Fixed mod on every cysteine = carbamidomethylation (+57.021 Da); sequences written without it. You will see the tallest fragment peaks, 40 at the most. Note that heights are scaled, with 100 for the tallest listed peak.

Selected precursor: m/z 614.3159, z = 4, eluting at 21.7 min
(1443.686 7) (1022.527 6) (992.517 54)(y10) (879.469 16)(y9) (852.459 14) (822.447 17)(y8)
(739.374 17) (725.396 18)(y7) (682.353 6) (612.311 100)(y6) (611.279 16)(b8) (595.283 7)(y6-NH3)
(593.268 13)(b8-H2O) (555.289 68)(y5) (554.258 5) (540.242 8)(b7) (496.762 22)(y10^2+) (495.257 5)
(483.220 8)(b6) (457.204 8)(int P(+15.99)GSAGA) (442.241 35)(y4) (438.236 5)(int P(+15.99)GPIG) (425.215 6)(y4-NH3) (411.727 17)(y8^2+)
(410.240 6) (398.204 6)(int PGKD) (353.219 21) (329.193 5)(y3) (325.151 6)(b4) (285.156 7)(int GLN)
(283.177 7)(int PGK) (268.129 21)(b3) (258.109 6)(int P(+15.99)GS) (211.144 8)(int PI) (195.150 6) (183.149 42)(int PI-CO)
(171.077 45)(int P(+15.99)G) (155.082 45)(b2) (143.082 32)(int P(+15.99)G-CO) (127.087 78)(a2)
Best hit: GPP(+15.99)GSAGAPGKDGLNGLP(+15.99)GPIGP(+15.99)P(+15.99)GPR
Estimated probability: 0.65
Alternatives: another sequence or form (0.35)

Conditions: The origin of the sample is Equus caballus. The proteins underwent trypsin digestion. Instrument of acquisition: Q Exactive.